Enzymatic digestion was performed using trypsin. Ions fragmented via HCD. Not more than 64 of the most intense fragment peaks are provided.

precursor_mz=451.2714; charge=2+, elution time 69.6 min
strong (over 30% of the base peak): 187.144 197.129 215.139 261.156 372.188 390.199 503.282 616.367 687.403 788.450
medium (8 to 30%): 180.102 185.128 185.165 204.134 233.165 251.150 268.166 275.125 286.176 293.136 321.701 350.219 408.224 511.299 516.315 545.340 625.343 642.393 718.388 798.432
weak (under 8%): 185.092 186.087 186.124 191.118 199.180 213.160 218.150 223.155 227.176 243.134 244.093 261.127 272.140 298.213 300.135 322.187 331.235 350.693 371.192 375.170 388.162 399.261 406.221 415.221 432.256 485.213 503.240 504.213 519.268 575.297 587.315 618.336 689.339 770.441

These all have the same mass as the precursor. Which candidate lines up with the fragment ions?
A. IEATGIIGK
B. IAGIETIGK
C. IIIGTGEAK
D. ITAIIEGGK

Candidate D.

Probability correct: 99%
Identified fragments:
185.128	internal AI
186.124	y2-H2O
187.144	a2
197.129	b2-H2O
199.180	internal II-CO
204.134	y2
215.139	b2
227.176	internal II
243.134	internal IE
244.093	internal EGG
261.156	y3
268.166	b3-H2O
286.176	b3
298.213	internal AII
372.188	y4-H2O
390.199	y4
399.261	b4
503.282	y5
616.367	y6
687.403	y7
770.441	y8-H2O
788.450	y8